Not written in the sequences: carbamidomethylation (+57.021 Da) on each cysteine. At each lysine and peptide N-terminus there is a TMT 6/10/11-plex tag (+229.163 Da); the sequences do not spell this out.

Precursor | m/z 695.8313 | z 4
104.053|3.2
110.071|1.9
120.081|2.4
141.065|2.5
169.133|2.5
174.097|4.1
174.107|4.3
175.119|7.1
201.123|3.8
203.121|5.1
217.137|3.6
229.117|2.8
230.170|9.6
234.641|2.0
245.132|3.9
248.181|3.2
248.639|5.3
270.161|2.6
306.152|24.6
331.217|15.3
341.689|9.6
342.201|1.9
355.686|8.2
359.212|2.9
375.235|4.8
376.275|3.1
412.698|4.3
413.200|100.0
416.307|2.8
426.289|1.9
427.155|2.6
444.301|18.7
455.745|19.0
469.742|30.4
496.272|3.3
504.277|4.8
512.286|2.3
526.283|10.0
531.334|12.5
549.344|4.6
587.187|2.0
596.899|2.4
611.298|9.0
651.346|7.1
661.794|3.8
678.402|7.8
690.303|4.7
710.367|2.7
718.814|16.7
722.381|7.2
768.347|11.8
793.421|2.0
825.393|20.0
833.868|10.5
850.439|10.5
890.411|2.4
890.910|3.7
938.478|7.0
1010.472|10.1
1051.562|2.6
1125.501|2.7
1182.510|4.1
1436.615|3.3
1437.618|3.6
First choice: EHDVDILM[Oxidation]VGGGMGNCGAAFETVR
Reliability: toss-up
Alternatives: EHDVDILMVGGGM[Oxidation]GNCGAAFETVR - toss-up
From protein: Adenylyl-sulfate reductase subunit alpha (DQK91_00230, A0A6P1ZPA3) | Position in protein: 22-45 | Taxon: Oceanidesulfovibrio marinus
Marked peaks, assuming the first:
* 175.119 = y1 +R
* 375.235 = y3 +TV
* 504.277 = y4 +E
* 651.346 = y5 +F
* 722.381 = y6 +A
* 793.421 = y7 +A
* 850.439 = y8 +G
* 1010.472 = y9 +C
* 359.212 = b1 +E
* 496.272 = b2 +H
* 248.639 = b2^2
* 611.298 = b3 +D
* 306.152 = b3^2
* 710.367 = b4 +V
* 355.686 = b4^2
* 825.393 = b5 +D
* 413.200 = b5^2
* 938.478 = b6 +I
* 469.742 = b6^2
* 1051.562 = b7 +L
* 526.283 = b7^2
* 331.217 = a1
* 201.123 = internal-TV
* 229.117 = internal-DI
* 342.201 = internal-DIL
* 104.053 = imm. M
* 110.071 = imm. H
* 120.081 = imm. F
* 230.170 = cleaved tag

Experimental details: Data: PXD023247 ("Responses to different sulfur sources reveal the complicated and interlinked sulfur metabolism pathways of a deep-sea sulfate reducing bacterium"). The sample derives from Oceanidesulfovibrio marinus. Peptides were produced with trypsin as the protease. The peptide ions were fragmented by HCD; the mass spectrometer was Q Exactive Plus.